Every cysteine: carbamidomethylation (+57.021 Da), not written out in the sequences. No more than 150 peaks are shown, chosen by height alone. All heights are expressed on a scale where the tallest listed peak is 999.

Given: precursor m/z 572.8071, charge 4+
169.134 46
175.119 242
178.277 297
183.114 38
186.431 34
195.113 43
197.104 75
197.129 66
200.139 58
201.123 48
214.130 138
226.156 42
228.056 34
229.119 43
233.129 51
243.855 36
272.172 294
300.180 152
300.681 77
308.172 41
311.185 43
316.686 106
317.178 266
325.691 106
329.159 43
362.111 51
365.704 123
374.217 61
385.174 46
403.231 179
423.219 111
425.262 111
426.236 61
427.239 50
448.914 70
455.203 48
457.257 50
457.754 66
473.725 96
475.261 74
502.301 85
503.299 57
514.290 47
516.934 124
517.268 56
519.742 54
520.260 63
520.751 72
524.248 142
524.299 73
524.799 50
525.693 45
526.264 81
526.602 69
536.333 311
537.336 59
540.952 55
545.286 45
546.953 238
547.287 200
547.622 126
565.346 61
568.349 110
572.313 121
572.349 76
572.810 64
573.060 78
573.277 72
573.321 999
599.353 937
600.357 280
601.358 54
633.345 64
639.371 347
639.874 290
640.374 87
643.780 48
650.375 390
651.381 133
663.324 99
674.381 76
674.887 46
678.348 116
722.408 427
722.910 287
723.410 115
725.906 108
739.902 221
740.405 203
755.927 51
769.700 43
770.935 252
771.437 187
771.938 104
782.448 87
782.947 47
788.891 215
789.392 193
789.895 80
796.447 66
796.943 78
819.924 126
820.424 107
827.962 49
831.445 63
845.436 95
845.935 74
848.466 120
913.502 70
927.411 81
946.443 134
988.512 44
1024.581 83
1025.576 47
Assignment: GRPPKNPPS(ph)PRPSQLPVLDR 99%
Modified residues: phosphorylation on S9 | Molecular formula: C97H163N32O30P | Cleavages seen: 12 of 19 | Measured neutral mass: 2287.199 Da
Fragment matches:
169.13: internal-PV-CO
175.12: y1
195.11: internal-PP
197.10: b2-NH3
197.13: internal-PV
201.12: internal-LD-CO
214.13: b2
226.16: internal-PK
229.12: internal-LD
300.18: y5^2
300.68: y5^2 isotope
311.19: b3
316.69: b6-H2O^2
317.18: b6-NH3^2
325.69: b6^2
362.11: internal-PPS(ph)
365.70: b7-NH3^2
374.22: b7^2
403.23: y3
426.24: internal-PSQL
457.26: b9-H3PO4^2
502.30: y4
503.30: y4 isotope
526.26: b14^3
526.60: b14^3 isotope
536.33: b5
537.34: b5 isotope
546.95: y14^3
547.29: y14^3 isotope
547.62: y14^3 2nd isotope
572.81: parent^4
573.06: parent^4 isotope
599.35: y5
600.36: y5 isotope
601.36: y5 2nd isotope
633.35: b6-NH3
639.37: y11^2
639.87: y11^2 isotope
640.37: y11^2 2nd isotope
650.38: b6
651.38: b6 isotope
722.41: y13-H3PO4^2
722.91: y13-H3PO4^2 isotope
723.41: y13-H3PO4^2 2nd isotope
739.90: b14-H3PO4^2
740.41: b14-H3PO4^2 isotope
770.94: y14-H3PO4^2
771.44: y14-H3PO4^2 isotope
771.94: y14-H3PO4^2 2nd isotope
788.89: b14^2
789.39: b14^2 isotope
789.90: b14^2 2nd isotope
796.45: b15-H3PO4^2
796.94: b15-H3PO4^2 isotope
819.92: y14^2
820.42: y14^2 isotope
827.96: y15-H3PO4^2
845.44: b15^2
845.94: b15^2 isotope
913.50: b9-H3PO4
1024.58: y9
1025.58: y9 isotope

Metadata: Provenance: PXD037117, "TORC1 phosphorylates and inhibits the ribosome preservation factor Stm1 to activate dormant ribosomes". Species in the dataset: Saccharomyces cerevisiae and Homo sapiens. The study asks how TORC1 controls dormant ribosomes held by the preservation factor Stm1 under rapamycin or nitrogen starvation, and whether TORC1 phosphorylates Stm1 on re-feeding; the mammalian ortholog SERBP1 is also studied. Spectra from Orbitrap Fusion Lumos.